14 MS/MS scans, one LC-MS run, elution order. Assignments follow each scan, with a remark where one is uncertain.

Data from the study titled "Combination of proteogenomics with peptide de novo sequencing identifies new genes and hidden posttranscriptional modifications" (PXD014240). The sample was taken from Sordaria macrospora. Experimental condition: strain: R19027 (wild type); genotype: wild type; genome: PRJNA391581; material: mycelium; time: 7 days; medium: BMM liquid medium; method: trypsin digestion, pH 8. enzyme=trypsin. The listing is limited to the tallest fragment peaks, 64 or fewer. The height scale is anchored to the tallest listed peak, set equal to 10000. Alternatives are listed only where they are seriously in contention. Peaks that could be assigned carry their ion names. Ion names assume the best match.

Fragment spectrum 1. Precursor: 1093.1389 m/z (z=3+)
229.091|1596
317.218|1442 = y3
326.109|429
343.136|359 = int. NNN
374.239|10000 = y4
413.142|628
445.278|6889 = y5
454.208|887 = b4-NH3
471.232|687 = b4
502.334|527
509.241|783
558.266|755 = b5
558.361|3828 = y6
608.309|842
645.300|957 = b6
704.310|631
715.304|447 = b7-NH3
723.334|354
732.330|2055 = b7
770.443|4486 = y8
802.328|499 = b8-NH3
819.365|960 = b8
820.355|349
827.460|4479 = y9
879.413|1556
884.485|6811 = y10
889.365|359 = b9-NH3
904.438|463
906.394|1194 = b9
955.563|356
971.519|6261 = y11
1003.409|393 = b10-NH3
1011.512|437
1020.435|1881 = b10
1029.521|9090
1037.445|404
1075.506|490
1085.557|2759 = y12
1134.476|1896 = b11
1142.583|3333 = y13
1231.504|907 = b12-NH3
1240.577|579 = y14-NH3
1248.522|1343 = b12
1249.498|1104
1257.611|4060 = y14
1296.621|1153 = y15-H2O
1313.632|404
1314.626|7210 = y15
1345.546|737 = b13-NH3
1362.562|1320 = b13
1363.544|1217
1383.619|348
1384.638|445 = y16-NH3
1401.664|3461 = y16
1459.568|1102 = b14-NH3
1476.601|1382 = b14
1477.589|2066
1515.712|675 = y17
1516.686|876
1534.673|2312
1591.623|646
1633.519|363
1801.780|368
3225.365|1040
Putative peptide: KNNNSSSSSNNNNNNGNNSGN(deam)GNSGGPDLAGLGK at M+1
P(correct): 90%
Calculated monoisotopic mass: 3275.4020 Da; Taxon: Sordaria macrospora; Measured neutral mass: 3276.395 Da (M+1 peak)

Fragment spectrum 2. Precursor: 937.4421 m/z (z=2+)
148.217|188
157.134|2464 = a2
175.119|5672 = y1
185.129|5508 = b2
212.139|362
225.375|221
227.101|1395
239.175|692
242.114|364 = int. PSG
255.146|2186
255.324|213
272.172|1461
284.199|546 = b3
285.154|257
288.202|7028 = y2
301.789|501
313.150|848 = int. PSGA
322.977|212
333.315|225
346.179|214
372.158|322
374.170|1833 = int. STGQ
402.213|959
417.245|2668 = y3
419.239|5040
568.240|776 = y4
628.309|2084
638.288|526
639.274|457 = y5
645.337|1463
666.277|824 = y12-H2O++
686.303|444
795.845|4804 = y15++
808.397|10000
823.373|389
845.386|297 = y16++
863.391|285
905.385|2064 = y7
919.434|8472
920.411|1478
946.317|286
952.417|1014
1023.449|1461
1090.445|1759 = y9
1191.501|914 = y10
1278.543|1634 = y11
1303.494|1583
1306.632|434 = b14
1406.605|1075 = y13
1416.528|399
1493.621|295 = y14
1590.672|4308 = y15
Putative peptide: AIVPSGASTGQHEAC(triox)ELR
P(correct): 90%
Calculated monoisotopic mass: 1872.8636 Da; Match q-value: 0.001; Taxon: Sordaria macrospora; Measured neutral mass: 1872.870 Da

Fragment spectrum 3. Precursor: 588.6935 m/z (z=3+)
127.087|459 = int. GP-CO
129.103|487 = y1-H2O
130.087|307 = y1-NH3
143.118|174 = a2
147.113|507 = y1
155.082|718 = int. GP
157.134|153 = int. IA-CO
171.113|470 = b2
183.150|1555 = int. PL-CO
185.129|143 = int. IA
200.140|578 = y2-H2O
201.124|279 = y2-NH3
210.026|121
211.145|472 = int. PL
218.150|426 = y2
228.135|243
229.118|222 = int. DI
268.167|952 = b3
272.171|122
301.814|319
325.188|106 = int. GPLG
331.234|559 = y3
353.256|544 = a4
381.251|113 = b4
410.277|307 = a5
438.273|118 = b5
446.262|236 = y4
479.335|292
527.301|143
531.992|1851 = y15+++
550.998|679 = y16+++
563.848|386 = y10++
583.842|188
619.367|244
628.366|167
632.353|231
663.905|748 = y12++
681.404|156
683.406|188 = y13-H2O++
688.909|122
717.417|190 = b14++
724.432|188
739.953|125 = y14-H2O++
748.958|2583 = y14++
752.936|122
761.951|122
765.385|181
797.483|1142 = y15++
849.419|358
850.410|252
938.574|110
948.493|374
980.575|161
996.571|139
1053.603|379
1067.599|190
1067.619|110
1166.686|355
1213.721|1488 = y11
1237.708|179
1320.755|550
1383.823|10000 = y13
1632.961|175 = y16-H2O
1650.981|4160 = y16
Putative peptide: IGPLGLSPK(me3)KVGEDIAK
P(correct): 45%
Also possible: IGPLGLSPKK(me3)VGEDIAK (confidence 40%)
Localization is not certain.
Taxon: Sordaria macrospora; Measured neutral mass: 1763.059 Da

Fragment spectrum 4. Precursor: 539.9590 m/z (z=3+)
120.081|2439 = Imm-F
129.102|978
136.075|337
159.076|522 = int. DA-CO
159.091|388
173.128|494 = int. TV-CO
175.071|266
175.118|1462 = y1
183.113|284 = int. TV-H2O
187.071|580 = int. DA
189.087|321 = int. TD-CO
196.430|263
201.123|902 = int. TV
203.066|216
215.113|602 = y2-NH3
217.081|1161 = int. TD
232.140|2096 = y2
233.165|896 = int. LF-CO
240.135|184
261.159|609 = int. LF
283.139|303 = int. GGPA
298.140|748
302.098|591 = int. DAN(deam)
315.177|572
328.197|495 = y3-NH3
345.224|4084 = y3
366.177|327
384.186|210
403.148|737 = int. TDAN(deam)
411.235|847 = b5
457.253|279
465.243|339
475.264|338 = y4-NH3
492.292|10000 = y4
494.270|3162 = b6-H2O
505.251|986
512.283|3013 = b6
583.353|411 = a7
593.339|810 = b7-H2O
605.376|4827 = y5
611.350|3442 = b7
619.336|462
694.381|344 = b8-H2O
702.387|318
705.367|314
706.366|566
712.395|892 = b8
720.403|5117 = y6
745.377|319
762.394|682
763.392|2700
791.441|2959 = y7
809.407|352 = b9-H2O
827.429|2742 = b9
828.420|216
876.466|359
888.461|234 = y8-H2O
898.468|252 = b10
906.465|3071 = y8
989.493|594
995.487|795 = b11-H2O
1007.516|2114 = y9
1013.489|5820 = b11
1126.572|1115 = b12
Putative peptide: KGGPATVTDAN(deam)LFLGR
P(correct): 99%
Calculated monoisotopic mass: 1616.8522 Da; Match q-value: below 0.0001; Taxon: Sordaria macrospora; Measured neutral mass: 1616.855 Da

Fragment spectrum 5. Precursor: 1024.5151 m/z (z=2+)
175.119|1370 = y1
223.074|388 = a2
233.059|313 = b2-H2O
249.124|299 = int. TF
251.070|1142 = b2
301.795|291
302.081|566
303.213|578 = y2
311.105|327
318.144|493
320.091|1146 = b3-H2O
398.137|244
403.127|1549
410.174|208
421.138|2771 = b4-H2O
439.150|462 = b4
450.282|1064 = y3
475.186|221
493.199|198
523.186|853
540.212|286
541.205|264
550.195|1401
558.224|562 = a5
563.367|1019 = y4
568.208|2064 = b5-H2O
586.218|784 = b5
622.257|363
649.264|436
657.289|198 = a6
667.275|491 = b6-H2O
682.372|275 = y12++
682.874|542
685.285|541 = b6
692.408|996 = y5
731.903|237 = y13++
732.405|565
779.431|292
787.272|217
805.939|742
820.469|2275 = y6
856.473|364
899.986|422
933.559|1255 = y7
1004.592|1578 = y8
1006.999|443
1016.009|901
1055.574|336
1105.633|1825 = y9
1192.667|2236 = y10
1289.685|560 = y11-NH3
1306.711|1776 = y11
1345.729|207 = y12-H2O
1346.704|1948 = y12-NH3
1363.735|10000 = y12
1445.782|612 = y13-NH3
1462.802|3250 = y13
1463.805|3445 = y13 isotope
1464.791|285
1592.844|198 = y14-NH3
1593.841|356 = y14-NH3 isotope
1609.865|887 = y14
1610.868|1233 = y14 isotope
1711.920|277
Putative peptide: M(diox)SSTFVGNSTAIQELFKR
P(correct): 85%
Calculated monoisotopic mass: 2047.0044 Da; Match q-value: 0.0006; Measured neutral mass: 2047.016 Da

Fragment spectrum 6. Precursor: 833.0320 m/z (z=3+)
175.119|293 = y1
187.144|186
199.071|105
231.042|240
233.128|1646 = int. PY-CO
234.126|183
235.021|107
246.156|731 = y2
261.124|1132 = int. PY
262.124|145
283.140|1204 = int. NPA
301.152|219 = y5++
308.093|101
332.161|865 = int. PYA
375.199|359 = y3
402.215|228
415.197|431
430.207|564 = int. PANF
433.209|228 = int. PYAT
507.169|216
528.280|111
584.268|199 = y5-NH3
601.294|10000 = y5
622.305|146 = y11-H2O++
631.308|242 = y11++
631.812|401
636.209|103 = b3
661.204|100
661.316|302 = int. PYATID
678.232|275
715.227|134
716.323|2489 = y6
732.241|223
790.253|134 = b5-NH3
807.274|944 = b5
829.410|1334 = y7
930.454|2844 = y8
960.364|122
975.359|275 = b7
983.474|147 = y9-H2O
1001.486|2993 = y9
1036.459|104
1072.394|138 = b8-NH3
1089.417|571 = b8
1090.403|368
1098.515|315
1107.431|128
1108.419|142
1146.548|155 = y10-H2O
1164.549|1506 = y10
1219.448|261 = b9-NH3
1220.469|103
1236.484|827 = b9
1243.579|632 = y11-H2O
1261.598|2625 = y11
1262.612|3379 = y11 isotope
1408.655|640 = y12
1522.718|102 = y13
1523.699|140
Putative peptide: C(gsh)NLGNPANFPYATIDPEEAR
P(correct): 85%
Calculated monoisotopic mass: 2496.0686 Da; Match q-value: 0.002; Taxon: Sordaria macrospora; Measured neutral mass: 2496.074 Da

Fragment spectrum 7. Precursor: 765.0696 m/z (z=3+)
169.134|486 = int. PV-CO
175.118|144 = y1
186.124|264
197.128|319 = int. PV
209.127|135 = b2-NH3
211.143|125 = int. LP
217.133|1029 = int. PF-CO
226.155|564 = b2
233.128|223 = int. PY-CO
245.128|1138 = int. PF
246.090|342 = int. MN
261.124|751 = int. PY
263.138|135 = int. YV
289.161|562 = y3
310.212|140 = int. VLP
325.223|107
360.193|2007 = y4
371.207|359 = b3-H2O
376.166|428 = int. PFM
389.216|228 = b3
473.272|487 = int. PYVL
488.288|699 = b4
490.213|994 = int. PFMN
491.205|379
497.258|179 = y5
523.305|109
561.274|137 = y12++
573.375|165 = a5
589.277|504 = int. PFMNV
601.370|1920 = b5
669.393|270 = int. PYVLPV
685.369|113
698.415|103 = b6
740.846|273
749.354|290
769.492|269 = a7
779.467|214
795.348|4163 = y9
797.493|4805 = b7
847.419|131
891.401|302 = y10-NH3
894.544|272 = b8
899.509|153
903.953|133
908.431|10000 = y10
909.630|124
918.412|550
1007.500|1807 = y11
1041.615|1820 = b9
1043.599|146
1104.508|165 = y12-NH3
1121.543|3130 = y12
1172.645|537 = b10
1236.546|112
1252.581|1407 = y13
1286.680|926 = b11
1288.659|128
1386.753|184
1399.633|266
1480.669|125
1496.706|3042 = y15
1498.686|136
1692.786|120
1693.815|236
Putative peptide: KPYVLPVPFMNVLN(-nh3)GGSHAGGR
P(correct): 70%
Measured neutral mass: 2292.187 Da

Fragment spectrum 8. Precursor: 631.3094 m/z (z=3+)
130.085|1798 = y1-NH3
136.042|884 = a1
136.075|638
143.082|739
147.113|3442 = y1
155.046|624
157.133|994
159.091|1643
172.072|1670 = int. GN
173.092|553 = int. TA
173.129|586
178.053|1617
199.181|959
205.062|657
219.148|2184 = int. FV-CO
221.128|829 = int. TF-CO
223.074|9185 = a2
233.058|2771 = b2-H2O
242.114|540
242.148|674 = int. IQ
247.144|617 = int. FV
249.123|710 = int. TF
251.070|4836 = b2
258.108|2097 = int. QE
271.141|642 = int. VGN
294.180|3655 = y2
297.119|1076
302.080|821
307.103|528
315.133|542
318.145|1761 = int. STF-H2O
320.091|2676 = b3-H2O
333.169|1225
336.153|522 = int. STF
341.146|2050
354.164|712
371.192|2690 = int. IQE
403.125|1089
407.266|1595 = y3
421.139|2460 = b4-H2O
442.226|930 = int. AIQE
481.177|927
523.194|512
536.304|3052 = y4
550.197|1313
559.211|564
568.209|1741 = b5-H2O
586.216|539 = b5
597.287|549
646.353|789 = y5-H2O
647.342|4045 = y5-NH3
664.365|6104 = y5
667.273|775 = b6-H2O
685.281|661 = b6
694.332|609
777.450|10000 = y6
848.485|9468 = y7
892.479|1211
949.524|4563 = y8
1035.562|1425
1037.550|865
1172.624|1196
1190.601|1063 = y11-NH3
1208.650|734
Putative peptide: M(diox)SSTFVGNSTAIQELFK
P(correct): 90%
Calculated monoisotopic mass: 1890.9033 Da; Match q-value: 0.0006; Measured neutral mass: 1890.906 Da

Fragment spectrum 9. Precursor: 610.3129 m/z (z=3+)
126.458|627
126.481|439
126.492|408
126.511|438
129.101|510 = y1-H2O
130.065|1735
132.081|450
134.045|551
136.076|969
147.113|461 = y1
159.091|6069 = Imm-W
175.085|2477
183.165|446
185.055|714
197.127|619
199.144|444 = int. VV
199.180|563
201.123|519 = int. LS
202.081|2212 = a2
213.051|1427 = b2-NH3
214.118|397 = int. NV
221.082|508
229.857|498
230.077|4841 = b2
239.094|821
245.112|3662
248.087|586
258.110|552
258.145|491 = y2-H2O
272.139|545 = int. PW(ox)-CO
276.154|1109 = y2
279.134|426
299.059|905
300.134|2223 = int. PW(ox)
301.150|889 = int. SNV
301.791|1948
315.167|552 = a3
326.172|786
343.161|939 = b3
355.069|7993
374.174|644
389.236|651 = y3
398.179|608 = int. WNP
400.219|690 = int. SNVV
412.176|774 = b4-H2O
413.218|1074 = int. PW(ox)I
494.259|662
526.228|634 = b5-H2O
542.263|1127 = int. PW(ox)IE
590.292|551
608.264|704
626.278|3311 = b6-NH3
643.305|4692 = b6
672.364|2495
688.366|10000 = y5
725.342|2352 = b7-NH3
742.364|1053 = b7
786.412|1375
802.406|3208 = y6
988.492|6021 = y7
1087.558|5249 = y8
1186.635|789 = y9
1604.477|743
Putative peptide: DNLSNVVVWNPW(ox)IEK
P(correct): 60%
Also possible: DNLSNVVVW(ox)NPWIEK (confidence 10%)
Localization is not certain.
Measured neutral mass: 1827.917 Da

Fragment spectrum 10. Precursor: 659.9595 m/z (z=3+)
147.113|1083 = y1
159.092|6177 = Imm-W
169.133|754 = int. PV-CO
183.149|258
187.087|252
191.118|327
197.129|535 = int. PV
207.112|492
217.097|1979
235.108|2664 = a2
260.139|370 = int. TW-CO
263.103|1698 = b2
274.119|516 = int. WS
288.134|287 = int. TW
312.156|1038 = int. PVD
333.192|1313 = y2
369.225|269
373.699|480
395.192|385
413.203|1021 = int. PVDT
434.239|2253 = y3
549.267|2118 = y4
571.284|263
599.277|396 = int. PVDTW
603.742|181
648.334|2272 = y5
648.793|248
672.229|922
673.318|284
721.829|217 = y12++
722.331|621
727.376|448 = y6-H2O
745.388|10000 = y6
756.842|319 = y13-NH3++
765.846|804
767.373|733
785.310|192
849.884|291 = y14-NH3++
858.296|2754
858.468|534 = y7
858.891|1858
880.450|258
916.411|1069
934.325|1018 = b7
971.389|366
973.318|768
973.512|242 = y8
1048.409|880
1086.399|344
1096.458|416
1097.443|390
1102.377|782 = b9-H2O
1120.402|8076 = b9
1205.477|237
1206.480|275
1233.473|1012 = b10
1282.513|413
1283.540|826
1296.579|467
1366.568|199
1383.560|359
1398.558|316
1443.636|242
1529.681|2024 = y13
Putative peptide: FDWSFNDADLPVDTWK, carrying a sodium ion in place of a proton (+21.982 Da) at an undetermined site
P(correct): 90%
Taxon: Sordaria macrospora; Measured neutral mass: 1976.857 Da

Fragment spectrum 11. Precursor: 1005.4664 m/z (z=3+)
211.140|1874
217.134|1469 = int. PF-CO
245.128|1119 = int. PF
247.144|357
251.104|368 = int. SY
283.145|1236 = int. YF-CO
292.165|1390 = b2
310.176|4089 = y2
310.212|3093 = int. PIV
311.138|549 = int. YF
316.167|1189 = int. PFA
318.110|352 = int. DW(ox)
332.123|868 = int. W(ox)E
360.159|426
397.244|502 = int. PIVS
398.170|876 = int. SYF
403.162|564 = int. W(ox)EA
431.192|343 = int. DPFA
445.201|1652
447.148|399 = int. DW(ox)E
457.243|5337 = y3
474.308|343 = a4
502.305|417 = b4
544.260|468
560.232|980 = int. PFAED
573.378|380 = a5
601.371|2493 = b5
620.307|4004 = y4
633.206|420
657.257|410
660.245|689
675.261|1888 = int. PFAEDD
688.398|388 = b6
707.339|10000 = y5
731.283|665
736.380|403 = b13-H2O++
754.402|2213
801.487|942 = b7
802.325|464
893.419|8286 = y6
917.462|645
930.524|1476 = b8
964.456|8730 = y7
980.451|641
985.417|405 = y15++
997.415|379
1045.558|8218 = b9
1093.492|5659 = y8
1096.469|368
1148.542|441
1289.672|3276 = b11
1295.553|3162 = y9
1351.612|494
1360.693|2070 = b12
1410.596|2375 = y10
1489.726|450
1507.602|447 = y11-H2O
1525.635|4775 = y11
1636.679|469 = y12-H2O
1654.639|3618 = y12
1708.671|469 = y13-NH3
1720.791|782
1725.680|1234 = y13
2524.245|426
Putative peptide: KYPIVSIEDPFAEDDW(ox)EAWSYFYK
P(correct): 90%
Calculated monoisotopic mass: 3013.3698 Da; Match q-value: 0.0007; Taxon: Sordaria macrospora; Measured neutral mass: 3013.377 Da

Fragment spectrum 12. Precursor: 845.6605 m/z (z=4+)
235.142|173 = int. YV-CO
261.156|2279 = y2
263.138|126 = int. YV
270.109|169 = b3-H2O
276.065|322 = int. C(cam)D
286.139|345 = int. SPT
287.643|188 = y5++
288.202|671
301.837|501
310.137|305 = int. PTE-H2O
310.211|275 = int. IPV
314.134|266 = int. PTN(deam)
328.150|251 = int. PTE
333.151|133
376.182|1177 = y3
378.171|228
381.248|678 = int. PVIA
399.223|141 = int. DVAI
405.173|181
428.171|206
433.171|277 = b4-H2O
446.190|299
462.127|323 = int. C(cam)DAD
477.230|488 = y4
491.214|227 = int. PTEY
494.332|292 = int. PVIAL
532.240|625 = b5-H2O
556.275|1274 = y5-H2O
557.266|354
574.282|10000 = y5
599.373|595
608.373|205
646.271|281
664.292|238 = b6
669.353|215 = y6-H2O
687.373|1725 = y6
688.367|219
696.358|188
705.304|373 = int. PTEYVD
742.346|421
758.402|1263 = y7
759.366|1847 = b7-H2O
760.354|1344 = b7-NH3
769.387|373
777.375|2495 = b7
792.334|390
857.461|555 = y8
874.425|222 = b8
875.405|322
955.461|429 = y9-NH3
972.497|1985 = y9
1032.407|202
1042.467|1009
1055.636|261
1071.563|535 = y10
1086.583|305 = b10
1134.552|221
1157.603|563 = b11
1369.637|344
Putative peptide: EASYVNIPVIALC(cam)DADSPTEYVDVAIPTN(deam)NK
P(correct): 75%
Also possible: EASYVNIPVIALC(cam)DADSPTEYVDVAIPTNN(deam)K (confidence 10%)
Localization is not certain.
Taxon: Sordaria macrospora; Measured neutral mass: 3378.613 Da

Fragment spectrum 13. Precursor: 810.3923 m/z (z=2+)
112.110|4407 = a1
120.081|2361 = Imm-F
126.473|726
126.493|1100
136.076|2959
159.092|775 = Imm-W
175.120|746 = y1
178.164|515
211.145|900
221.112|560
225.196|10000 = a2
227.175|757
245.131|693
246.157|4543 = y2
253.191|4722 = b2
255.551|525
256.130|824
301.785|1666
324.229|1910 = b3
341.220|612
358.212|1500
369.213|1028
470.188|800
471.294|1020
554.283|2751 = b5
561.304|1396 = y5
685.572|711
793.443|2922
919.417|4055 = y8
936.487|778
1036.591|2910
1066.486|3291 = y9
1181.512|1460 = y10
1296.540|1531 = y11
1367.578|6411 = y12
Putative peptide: (+26)-ILADDFGWDVTDAR
P(correct): 80%
Measured neutral mass: 1618.770 Da

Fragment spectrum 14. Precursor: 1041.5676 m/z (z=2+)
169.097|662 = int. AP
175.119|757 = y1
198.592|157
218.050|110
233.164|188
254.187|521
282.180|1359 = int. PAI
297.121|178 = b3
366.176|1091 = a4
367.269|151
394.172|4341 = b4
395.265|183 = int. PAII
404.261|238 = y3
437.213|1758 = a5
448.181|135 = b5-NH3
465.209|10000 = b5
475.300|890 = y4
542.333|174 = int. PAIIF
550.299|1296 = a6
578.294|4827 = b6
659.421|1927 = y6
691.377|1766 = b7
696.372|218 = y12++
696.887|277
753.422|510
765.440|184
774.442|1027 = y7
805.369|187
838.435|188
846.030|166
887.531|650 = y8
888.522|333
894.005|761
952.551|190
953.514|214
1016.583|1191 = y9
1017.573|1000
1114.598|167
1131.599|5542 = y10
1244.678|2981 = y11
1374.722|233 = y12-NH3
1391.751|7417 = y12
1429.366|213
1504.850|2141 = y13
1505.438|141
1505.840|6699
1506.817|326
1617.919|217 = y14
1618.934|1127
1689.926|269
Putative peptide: (pyro)-ENAPAIIFIDEIDAIATKR
P(correct): 75%
Measured neutral mass: 2081.121 Da